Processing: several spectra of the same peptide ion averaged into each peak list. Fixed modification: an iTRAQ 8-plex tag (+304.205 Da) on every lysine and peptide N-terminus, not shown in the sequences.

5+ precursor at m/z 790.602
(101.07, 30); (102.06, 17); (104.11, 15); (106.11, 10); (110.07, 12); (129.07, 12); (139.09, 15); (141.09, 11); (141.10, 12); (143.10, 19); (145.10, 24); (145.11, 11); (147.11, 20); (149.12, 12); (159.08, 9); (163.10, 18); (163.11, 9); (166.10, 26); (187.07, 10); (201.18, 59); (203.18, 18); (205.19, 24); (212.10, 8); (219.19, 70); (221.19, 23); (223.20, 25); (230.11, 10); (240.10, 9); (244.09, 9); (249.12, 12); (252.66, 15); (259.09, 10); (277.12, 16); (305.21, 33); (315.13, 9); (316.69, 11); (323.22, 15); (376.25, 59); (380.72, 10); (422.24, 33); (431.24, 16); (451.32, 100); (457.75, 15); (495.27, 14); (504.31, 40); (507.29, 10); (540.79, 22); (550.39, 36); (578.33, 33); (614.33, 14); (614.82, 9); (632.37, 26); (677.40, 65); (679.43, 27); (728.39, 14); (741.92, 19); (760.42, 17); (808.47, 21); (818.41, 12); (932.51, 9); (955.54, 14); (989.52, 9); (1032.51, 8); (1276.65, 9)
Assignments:
451.32: y1
550.39: y2
679.43: y3
808.47: y4
955.54: y5
376.25: b1
504.31: b2
632.37: b3
760.42: b4
932.51: b6
989.52: b7
212.10: internal TAG-H2O
230.11: internal TAG
244.09: internal GAD
315.13: internal AGAD
101.07: immonium Q
102.06: immonium E
305.21: intact tag
Candidates, best first:
1) AQQQTAGADASANNAKDDDVVDAEFEEVK - 0.90
Molecular formula: C145[13C]21H266N45[15N]3O62 | Taxon: Escherichia coli | Order taken from the database: T5-A6, A8-E24

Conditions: Sample from Escherichia coli. Peptides were fragmented with HCD.